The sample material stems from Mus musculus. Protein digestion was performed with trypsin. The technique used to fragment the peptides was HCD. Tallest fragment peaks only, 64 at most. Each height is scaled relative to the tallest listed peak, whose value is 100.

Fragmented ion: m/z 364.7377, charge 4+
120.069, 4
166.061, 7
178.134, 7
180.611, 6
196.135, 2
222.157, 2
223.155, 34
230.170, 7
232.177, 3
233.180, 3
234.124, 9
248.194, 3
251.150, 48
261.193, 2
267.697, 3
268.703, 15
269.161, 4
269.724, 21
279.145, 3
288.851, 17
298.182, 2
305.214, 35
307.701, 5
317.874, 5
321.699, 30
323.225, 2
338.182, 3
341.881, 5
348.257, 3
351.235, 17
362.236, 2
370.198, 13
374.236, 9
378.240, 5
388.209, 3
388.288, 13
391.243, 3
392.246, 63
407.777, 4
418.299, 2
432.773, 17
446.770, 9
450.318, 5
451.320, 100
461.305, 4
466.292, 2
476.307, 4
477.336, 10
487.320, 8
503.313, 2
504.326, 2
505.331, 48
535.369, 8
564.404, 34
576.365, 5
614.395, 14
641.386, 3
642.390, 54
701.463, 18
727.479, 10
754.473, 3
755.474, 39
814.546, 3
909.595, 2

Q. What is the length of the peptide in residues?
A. Residue count: 7.

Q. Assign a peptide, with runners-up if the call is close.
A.
- [+304.2071]-SLHLHLK[+304.2071] - very high

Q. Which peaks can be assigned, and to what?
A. 451.320 -> y1; 564.404 -> y2; 701.463 -> y3; 351.235 -> y3^2+; 814.546 -> y4; 407.777 -> y4^2+; 476.307 -> y5^2+; 317.874 -> y5^3+; 392.246 -> b1; 505.331 -> b2; 642.390 -> b3; 321.699 -> b3^2+; 755.474 -> b4; 378.240 -> b4^2+; 446.770 -> b5^2+; 298.182 -> b5^3+; 503.313 -> b6^2+; 487.320 -> b2-18; 477.336 -> a2; 614.395 -> a3; 727.479 -> a4; 223.155 -> internal LH-28; 251.150 -> internal LH; 388.209 -> internal HLH; 305.214 -> intact tag

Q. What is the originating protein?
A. VPS10 domain-containing receptor SorCS1 (Sorcs1, Q9JLC4), residues 524 to 530; it is shared, with other genes numbering 1.

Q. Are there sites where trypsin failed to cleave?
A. Zero.